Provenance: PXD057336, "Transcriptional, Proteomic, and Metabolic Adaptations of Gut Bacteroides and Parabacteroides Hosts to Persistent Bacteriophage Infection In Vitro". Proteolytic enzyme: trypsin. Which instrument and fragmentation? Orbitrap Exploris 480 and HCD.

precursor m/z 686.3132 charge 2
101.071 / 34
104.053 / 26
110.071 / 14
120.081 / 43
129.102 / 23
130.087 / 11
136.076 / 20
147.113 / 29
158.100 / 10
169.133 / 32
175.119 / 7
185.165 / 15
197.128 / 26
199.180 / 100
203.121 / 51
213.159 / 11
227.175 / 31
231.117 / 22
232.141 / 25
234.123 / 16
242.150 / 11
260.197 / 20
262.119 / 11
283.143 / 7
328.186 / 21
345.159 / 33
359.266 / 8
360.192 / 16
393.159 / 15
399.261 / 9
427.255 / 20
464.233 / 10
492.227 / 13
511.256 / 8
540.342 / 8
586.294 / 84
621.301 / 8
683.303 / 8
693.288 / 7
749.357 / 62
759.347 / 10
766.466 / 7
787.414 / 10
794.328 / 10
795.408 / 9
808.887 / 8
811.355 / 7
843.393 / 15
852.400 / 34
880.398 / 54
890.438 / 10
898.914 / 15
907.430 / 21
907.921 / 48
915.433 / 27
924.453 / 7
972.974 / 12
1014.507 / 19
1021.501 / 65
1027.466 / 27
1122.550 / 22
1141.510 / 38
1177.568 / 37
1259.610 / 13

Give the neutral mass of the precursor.
1370.612 Da, calculated as (m/z − 1.00728) × 2.

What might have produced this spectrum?
MVNFMYPAADGR (near certain)

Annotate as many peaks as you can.
175.12 is y1, 232.14 is y2, 586.29 is y6, 749.36 is y7, 880.40 is y8, 1027.47 is y9, 1141.51 is y10, 231.12 is b2, 345.16 is b3, 492.23 is b4, 203.12 is a2, 464.23 is a4, 393.16 is int. NFM, 104.05 is M immonium, 120.08 is F immonium, 136.08 is Y immonium
Probably mixed in: LLQSVEEHTPEMQEFIK (3+, m/z 686.68): 147.11 is y1, 227.18 is b2, 260.20 is y2, 795.41 is y6, 924.45 is y7, 1021.50 is y8, 1122.55 is y9, 1259.61 is y10